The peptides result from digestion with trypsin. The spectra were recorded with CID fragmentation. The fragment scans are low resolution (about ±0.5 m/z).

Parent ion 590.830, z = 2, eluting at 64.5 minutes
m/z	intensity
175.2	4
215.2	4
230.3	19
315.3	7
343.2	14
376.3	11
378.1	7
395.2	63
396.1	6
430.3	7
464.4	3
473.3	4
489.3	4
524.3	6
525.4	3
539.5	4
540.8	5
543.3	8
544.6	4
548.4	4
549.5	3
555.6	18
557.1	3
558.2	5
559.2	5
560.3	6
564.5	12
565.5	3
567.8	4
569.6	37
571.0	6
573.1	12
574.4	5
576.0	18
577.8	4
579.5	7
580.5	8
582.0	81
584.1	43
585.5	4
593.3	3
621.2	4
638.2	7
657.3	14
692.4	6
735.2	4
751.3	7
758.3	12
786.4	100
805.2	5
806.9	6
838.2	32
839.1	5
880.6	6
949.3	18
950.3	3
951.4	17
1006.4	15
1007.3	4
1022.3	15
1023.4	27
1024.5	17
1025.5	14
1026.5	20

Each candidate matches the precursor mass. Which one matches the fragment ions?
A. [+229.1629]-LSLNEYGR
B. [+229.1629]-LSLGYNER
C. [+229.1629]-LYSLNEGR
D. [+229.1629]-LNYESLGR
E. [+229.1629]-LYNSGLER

A. Matching the b and y ions to the spectrum gives 14 for A, 9 for B, 6 for C, 5 for D and 4 for E.

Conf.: 99%
Interpreted peaks: y1 at 175.2, y3 at 395.2, y5 at 638.2, y6 at 751.3, y6(2+) at 376.3, y7 at 838.2, b1 at 343.2, b2 at 430.3, b3 at 543.3, b4 at 657.3, b5 at 786.4, b6 at 949.3, b7 at 1006.4, y3-17 at 378.1, y5-17 at 621.2, a1 at 315.3, a5 at 758.3, precursor-18(2+) at 582.0, y3+i at 396.1, y7+i at 839.1, b6+i at 950.3, b7+i at 1007.3